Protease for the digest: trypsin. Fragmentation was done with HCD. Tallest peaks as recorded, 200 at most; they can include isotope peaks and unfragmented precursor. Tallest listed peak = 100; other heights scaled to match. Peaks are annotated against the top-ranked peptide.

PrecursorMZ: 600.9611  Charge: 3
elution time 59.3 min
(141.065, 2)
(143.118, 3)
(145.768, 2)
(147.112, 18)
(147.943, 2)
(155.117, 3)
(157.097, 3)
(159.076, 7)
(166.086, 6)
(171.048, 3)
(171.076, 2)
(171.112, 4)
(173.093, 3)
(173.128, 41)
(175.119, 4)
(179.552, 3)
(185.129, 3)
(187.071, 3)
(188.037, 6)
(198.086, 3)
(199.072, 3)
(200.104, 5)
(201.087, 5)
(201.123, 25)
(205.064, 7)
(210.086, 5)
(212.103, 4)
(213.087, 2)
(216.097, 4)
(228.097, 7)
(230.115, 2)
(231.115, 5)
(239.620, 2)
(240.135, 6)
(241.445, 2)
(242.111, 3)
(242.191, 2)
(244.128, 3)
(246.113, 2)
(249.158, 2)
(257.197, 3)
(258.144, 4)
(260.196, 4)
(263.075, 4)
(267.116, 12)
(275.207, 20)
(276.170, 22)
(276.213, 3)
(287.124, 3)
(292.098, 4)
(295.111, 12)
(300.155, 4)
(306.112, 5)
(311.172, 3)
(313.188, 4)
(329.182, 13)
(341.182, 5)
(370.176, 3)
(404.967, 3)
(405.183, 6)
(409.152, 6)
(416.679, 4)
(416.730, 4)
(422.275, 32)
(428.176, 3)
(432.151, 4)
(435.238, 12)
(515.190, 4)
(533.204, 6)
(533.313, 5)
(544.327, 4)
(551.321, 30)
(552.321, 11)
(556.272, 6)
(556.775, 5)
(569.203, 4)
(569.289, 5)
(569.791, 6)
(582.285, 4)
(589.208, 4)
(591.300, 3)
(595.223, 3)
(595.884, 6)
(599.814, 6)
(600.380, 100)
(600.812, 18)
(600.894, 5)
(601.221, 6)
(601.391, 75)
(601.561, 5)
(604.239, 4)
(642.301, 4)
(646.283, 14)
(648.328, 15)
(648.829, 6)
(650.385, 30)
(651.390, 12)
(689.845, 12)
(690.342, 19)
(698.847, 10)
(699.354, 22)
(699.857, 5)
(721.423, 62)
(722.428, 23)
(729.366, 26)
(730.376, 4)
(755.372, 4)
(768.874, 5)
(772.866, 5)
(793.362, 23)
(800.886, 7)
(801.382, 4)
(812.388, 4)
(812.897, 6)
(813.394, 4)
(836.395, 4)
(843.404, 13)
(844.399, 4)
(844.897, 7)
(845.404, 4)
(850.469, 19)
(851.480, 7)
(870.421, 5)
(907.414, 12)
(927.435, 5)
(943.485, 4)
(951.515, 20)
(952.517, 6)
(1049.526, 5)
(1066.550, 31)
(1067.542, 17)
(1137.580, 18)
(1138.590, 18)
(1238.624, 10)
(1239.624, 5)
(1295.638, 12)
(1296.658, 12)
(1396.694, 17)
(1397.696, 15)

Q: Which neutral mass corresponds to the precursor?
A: 1799.861 Da, from (m/z − 1.00728) × 3.

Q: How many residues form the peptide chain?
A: Peptide length = 17 residues.

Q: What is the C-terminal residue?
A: K, that is, lysine.

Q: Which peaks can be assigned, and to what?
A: 721.423 (y6) | 173.128 (a2) | 422.275 (y3) | 1066.550 (y9) | 650.385 (y5) | 551.321 (y4) | 201.123 (b2) | 722.428 (y6+i) | 276.170 (FK internal) | 275.207 (y2) | 951.515 (y8) | 690.342 (y13-NH3^2) | 850.469 (y7) | 147.112 (y1) | 1137.580 (y10) | 1138.590 (y10+i) | 1396.694 (y13) | 648.328 (y12^2) | 1397.696 (y13+i) | 646.283 (b7-H2O) | 651.390 (y5+i) | 1295.638 (y12) | 689.845 (y13-H2O^2) | 552.321 (y4+i) | 1238.624 (y11) | 698.847 (y13^2) | 851.480 (y7+i) | 800.886 (y15^2) | 205.064 (GM[Oxidation] internal) | 159.076 (TG internal) | 569.791 (y10^2+i) | 240.135 (b3-H2O) | 952.517 (y8+i) | 648.829 (y12^2+i) | 405.183 (b4) | 1239.624 (y11+i) | 341.182 (b4-CH4SO) | 569.289 (y10^2) | 768.874 (y15-CH4SO^2) | 533.313 (y4-H2O) | 1049.526 (y9-NH3) | 201.087 (EA internal) | 306.112 (GM[Oxidation]T internal) | 171.112 (AV internal) | 801.382 (y15^2+i) | 416.730 (y7-H2O^2) | 292.098 (SGM[Oxidation] internal) | 300.155 (EAV internal) | 258.144 (b3) | 212.103 (GTA-H2O internal) | 173.093 (TA internal) | 257.197 (y2-H2O) | 187.071 (AD internal) | 143.118 (AV-CO internal) | 276.213 (y2+i) | 230.115 (GTA internal) | 141.065 (TG-H2O internal)

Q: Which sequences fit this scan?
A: LSGM[Oxidation]TGTADTEAVEFKK (confidence 99%)

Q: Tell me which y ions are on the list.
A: y1, y2, y3, y4, y5, y6, y7, y8, y9, y10, y11, y12, y13 and y15.

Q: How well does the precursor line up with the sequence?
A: Theory gives m/z 600.9610; the error is then +0.2 ppm.